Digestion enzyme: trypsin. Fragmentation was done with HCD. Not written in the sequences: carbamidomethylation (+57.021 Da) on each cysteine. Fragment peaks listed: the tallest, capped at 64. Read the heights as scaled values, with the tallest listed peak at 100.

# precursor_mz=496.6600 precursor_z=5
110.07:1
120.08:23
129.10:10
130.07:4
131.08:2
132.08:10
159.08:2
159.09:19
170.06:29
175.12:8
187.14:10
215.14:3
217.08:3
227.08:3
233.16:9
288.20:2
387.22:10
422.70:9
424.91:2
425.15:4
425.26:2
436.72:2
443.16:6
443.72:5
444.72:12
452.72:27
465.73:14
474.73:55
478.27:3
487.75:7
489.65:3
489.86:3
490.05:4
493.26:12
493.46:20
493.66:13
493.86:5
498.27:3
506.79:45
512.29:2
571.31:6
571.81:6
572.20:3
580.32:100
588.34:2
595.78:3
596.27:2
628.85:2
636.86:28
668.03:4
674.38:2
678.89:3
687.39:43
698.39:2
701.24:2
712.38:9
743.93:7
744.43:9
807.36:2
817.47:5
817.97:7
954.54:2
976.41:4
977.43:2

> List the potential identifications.
WGTDEEKFITIFGTRSVSHLR
Chance of being right: 99%

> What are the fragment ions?
imm. H at 110.07, imm. F at 120.08, GT-28 internal at 131.08, GT internal at 159.08, imm. W at 159.09, y1 at 175.12, IT-28 internal at 187.14, IT internal at 215.14, TD internal at 217.08, y2 at 288.20, y10^3+ at 387.22, y11^3+ at 424.91, y3 at 425.26, y8^2+ at 478.27, precursor-17^5+ at 493.26, precursor-17^5+ isotope at 493.46, precursor-17^5+ 2nd isotope at 493.66, precursor-17^5+ 3rd isotope at 493.86, y9-17^2+ at 498.27, y9^2+ at 506.79, y4 at 512.29, y10-18^2+ at 571.31, y10-17^2+ at 571.81, y10^2+ at 580.32, b10-17^2+ at 595.78, y11^2+ at 636.86, y12^2+ at 687.39, y6 at 698.39, y18^3+ at 712.38, y13^2+ at 743.93, y13^2+ isotope at 744.43, y14^2+ at 817.47, y14^2+ isotope at 817.97, b8-17 at 976.41

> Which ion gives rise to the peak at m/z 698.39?
m/z 698.39, ion y6, the last 6 residues (SVSHLR), charge 1+.

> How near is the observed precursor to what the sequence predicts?
Calculation gives m/z 496.6604, hence an error of -0.8 ppm.

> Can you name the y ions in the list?
y1, y2, y3, y4, y6, y8, y9, y10, y11, y12, y13, y14 and y18.